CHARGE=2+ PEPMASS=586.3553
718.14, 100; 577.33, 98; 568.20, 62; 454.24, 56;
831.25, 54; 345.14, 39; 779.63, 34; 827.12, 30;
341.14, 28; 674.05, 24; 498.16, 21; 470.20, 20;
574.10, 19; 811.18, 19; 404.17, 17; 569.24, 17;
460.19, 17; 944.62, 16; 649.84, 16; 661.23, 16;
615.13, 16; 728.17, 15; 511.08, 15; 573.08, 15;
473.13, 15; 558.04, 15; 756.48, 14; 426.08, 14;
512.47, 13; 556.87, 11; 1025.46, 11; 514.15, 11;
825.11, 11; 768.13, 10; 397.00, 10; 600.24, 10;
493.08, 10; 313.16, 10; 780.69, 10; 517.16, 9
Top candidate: AGVIIGSGIGSLK, probability 0.99
Chemical formula: C52H94N14O16; Theoretical neutral mass: 1170.6972 Da; Mass error: -1.0 ppm; Bond coverage: 8 of 12; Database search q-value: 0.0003; Precursor neutral mass: 1170.696 Da; Residues whose order the peaks leave open: A1-V3, G10-L12
Ions assigned: 718.14 = y(8); 577.33 = p-18^2; 454.24 = b(5); 831.25 = y(9); 341.14 = b(4); 574.10 = y(6); 404.17 = y(4); 944.62 = y(10); 661.23 = y(7); 511.08 = b(6); 426.08 = a(5); 1025.46 = b(12); 768.13 = b(9); 493.08 = b(6)-18; 313.16 = a(4); 517.16 = y(5)

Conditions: The peptides result from digestion with trypsin. Fragment spectra were generated by CID and measured on Orbitrap Fusion Lumos. Fragment tolerance: 0.5 m/z.